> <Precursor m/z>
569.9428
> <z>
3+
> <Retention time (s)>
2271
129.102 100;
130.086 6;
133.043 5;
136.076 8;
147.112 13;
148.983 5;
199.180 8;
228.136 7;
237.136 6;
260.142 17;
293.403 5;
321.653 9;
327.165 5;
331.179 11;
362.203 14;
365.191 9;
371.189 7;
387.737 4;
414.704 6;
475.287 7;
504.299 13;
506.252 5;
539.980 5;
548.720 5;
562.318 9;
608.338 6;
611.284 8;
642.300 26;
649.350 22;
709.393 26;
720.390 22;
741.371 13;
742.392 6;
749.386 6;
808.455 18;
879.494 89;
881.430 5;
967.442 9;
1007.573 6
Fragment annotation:
* 129.102 = y_1-H2O
* 130.086 = y_1-NH3
* 133.043 = imm. C(cam)
* 136.076 = imm. Y
* 147.112 = y_1
* 237.136 = b_2
* 321.653 = b_5²⁺
* 362.203 = y_3
* 365.191 = b_3
* 371.189 = b_6²⁺
* 414.704 = b_7²⁺
* 475.287 = y_4
* 562.318 = y_5
* 642.300 = b_5
* 649.350 = y_6
* 720.390 = y_7
* 741.371 = b_6
* 967.442 = y_9
Peptide call: VHQYNVSC[Carbamidomethyl]ASSISQK (99%)
PTMs: carbamidomethylation on C8
Elemental formula: C71H114N22O25S
Calculated monoisotopic mass: 1706.8046 Da
Share of listed intensity explained: 53%
Backbone bonds with an ion: 11 of 14
From protein: Aminotransferase (BATR1942_04765, A0ABM5LVV6)
Residues: 256-270
Organism: Bacillus atrophaeus
Precursor neutral mass: 1706.807 Da

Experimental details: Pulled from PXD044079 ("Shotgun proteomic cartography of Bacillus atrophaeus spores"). Sample species: Bacillus atrophaeus ATCC 9372. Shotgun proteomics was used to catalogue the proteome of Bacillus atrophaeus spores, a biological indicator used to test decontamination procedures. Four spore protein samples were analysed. Peptides were generated by digestion with trypsin. Mass spectrometer: Q Exactive HF.